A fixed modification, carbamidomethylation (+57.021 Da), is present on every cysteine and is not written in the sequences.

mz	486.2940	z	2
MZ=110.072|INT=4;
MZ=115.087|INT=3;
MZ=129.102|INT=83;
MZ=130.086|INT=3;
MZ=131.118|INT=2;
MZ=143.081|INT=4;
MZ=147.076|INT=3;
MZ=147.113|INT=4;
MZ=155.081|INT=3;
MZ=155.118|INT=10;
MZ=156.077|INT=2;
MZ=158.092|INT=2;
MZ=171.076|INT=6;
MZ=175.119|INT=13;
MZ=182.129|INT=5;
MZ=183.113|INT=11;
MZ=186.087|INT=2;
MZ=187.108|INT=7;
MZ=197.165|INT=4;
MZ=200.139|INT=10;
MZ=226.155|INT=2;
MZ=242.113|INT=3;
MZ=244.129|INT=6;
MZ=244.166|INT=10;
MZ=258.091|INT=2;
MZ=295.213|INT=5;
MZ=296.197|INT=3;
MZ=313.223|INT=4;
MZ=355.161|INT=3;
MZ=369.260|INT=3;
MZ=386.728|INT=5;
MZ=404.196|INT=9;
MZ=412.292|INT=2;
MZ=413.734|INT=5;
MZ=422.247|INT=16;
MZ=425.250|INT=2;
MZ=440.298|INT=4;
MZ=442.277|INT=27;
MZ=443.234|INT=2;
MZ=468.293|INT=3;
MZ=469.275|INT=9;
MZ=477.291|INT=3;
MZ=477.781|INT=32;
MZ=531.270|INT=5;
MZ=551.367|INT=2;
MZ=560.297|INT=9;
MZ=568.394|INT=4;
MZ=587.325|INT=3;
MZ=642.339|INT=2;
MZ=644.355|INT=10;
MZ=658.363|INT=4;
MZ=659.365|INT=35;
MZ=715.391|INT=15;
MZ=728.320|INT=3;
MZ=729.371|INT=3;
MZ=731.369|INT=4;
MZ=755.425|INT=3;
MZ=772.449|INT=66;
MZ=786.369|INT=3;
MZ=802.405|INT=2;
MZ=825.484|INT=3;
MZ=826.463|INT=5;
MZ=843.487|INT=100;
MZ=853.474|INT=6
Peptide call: KAIVRPCK
Estimated confidence: very strong
Modifications: only the fixed ones
Elemental formula: C42H78N14O10S
Calculated monoisotopic mass: 970.5746 Da
Precursor error: -1.2 ppm
Bond coverage: 6 of 7
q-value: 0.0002
Protein: 60 kDa chaperonin (A0A0F7SNM6)
Protein positions: 469-476
Measured neutral mass: 970.573 Da
Explained peaks: {"y7": 843.487, "y1-H2O": 129.102, "y6": 772.449, "y5": 659.365, "precursor-NH3++": 477.781, "y7++": 422.247, "b2-NH3": 183.113, "b2": 200.139, "y4": 560.297, "y3": 404.196, "y7-NH3": 826.463, "b3-H2O": 295.213, "y6++": 386.728, "y7-NH3++": 413.734, "b2-H2O": 182.129, "b3": 313.223, "y1": 147.113, "internal AIVR": 440.298, "b5": 568.394, "precursor-H2O++": 477.291, "y6-NH3": 755.425, "y1-NH3": 130.086, "b3-NH3": 296.197, "internal IVR": 369.260, "b4": 412.292, "internal PC": 258.091, "y5-NH3": 642.339, "b5-NH3": 551.367}

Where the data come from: Source species: Phaffia rhodozyma. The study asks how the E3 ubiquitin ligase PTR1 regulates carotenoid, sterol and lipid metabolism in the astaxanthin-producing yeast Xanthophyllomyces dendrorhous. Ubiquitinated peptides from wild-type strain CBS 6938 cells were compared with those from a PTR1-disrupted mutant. Recorded for this sample: strain: CBS 6938; genotype: wild type; material: cells; time: 12 h culture; extract: K-ε-GG ubiquitin remnant peptide enrichment. Digestion protease: trypsin. The mass spectrometer used was Q Exactive HF-X, with HCD as the fragmentation method.